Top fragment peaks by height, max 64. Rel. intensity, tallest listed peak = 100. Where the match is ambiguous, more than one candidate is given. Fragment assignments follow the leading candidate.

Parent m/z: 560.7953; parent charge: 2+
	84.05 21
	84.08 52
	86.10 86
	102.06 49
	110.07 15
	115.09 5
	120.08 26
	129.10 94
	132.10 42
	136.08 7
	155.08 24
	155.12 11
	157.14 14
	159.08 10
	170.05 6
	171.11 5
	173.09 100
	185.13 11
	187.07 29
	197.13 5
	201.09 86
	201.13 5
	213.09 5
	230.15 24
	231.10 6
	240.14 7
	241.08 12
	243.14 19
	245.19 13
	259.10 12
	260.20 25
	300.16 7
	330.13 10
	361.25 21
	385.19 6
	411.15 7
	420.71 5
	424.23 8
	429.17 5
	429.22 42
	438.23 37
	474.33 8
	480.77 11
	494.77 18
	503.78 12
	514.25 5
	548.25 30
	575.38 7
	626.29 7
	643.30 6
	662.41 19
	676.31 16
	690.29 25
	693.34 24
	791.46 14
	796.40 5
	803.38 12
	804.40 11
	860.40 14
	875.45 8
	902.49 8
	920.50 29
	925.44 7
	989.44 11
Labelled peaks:
84.05: imm E-18
84.08: imm K-17
86.10: imm L/I
102.06: imm E
132.10: y1
173.09: a2
201.09: b2
260.20: y2
330.13: b3
361.25: y3
474.33: y4
575.38: y5
662.41: y6
791.46: y7
902.49: y8-18
920.50: y8
Possible sequences:
* AEEESTLTKL (99%)
Modified residues: none | Elemental formula: C47H81N11O20 | Calculated mass: 1119.5659 Da | Share of listed intensity explained: 45% | Backbone bonds with an ion: 8 of 9 | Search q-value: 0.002 | From protein: Hypoxia up-regulated protein 1 (HYOU1, Q9Y4L1) | Protein's organism: Homo sapiens | Neutral mass: 1119.576 Da

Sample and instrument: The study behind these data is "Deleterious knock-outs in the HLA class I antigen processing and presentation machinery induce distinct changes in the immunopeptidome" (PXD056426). Sample from Homo sapiens. Sample conditions: strain: HAP1; material: cultured cells; extract: HLA class I immunopeptides (W6/32 immunoprecipitation). Data were acquired on peptides that had not been treated with a protease. Peptides were fragmented with HCD and the spectra were recorded on Q Exactive HF.